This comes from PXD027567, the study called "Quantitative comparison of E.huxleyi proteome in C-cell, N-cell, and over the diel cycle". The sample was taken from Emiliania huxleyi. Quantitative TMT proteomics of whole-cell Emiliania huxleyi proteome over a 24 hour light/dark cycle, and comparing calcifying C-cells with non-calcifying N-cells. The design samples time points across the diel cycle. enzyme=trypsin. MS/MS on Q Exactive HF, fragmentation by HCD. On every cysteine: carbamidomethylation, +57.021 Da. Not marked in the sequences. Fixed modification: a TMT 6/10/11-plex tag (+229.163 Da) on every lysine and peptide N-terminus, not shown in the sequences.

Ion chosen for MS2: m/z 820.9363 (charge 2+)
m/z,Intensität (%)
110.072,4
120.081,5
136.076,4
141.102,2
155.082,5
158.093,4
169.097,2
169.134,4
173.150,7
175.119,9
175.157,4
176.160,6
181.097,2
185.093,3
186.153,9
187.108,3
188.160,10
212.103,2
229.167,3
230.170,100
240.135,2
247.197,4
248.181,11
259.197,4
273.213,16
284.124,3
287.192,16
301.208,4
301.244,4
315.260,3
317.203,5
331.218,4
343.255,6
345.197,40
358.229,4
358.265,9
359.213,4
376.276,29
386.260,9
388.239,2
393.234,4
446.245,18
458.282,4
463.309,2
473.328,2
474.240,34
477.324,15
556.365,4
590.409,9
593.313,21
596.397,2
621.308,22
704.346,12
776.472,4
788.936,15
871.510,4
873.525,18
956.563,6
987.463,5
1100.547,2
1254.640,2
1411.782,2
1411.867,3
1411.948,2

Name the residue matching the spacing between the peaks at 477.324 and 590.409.
The gap equals 113.085 and corresponds to leucine or isoleucine (L/I), which has a residue mass of 113.084.

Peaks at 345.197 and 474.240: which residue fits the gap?
Difference 129.043, in line with glutamate (E) (residue mass 129.043).

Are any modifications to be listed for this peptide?
Yes. To report: oxidation on M4.

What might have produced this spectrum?
DEFM[+15.9949]PGELTK
Probability correct: 0.99

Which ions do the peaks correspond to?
{"intact tag": 230.170, "b1": 345.197, "b2": 474.240, "y1": 376.276, "b3": 621.308, "a3": 593.313, "a2": 446.245, "y6": 873.525, "y2": 477.324, "prec-CH4SO²⁺": 788.936, "b4-CH4SO": 704.346, "y3": 590.409, "y1-H2O": 358.265, "y7-CH4SO": 956.563, "imm F": 120.081, "a1": 317.203, "b7-CH4SO": 987.463, "y5": 776.472, "int(PGE)": 284.124, "b8-CH4SO": 1100.547}

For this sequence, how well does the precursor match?
+2.9 ppm, based on a calculated m/z of 820.9339.

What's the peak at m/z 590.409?
The ion y3 accounts for m/z 590.409: the last 3 residues (LTK), charge 1+.